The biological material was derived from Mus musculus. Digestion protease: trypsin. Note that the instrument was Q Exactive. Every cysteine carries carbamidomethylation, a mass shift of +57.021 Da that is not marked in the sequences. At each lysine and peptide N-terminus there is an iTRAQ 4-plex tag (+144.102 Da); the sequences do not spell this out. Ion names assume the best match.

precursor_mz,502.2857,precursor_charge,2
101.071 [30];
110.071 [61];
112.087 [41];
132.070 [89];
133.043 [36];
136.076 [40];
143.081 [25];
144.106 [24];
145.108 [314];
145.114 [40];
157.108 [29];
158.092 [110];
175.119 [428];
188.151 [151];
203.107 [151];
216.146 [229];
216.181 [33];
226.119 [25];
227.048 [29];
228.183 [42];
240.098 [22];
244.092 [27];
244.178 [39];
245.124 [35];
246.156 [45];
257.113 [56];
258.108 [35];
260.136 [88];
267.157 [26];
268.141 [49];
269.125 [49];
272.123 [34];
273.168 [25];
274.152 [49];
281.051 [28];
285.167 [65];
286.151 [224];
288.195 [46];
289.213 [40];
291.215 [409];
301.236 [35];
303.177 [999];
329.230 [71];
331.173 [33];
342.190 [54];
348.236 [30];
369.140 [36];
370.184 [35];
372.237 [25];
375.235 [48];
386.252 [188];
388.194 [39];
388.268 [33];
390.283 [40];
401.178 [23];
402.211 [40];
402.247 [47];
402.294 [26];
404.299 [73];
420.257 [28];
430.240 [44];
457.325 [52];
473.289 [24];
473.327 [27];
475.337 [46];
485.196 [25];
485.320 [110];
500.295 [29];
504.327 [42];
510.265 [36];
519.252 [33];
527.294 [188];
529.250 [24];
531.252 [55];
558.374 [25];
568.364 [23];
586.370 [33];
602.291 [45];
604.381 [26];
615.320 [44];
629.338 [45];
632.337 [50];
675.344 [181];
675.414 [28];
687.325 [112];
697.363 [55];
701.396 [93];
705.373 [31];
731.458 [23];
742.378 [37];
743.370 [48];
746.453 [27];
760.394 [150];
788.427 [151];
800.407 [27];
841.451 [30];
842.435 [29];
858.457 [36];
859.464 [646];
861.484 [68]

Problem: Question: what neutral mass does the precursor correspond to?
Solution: From (m/z − 1.00728) × 2 we get 1002.557 Da.

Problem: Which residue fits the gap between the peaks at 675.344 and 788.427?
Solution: The spacing of 113.083 matches leucine or isoleucine (L/I), whose residue mass is 113.084.

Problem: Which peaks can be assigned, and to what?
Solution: Q immonium = 101.071, R-NH3 immonium = 112.087, cleaved tag = 145.108, y1-H2O = 157.108, y1-NH3 = 158.092, y1 = 175.119, a1 = 188.151, b1 = 216.146, y2-H2O = 285.167, y2-NH3 = 286.151, a2 = 301.236, y2 = 303.177, b2 = 329.230, b3 = 386.252, y3-NH3 = 401.178, a4 = 457.325, b4 = 485.320, y4 = 519.252, a5 = 558.374, b5 = 586.370, y6 = 675.344, b6 = 701.396, y7 = 788.427

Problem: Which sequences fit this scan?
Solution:
  AIGVTN[+0.9840]QR (confidence 99%)

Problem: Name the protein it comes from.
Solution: glycerol kinase (Gykl1, Q8C635), residues 87 to 94.